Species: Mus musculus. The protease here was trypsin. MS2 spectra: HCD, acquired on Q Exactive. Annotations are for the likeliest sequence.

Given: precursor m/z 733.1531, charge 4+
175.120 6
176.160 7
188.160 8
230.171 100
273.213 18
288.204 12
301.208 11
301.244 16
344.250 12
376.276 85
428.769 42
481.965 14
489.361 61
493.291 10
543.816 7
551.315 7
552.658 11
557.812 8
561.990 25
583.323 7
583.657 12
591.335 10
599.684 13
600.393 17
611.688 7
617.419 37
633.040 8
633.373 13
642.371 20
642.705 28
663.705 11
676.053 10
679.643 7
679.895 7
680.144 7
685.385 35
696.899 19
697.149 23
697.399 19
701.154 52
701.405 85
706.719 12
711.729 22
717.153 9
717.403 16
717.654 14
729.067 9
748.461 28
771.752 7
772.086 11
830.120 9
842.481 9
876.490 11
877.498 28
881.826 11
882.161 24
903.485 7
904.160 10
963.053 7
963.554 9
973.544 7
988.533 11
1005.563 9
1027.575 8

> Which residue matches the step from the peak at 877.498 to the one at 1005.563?
That is a gap of 128.065, so it matches glutamine (Q) (residue mass 128.059).

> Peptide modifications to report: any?
Yes (a TMT 6/10/11-plex tag on the N-terminus, oxidation on M2, a TMT 6/10/11-plex tag on K3, a TMT 6/10/11-plex tag on K7, oxidation on M8 and a TMT 6/10/11-plex tag on K16).

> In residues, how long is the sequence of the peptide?
Residue count: 16.

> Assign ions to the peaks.
y1 +K[+229.1629] at 376.276; y2 +L at 489.361; y3 +Q at 617.419; y4 +M at 748.461; y5 +E at 877.498; y6 +Q at 1005.563; y10++ at 876.490; b1 +[+229.1629]-A at 301.208; y3-NH3 at 600.393; y6-NH3 at 988.533; y7-NH3++ at 551.315; a1 at 273.213; precursor-CH4SO++++ at 717.153; whole tag at 230.171; precursor-CH4SO++++ isotope at 717.403; precursor-CH4SO++++ 2nd isotope at 717.654

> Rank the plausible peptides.
[+229.1629]-AM[+15.9949]K[+229.1629]DEEK[+229.1629]M[+15.9949]ELQEMQLK[+229.1629] (99%)

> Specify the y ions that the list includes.
y1, y2, y3, y4, y5, y6 and y10.

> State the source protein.
Tropomyosin beta chain (Tpm2, P58774), residues 134 to 149.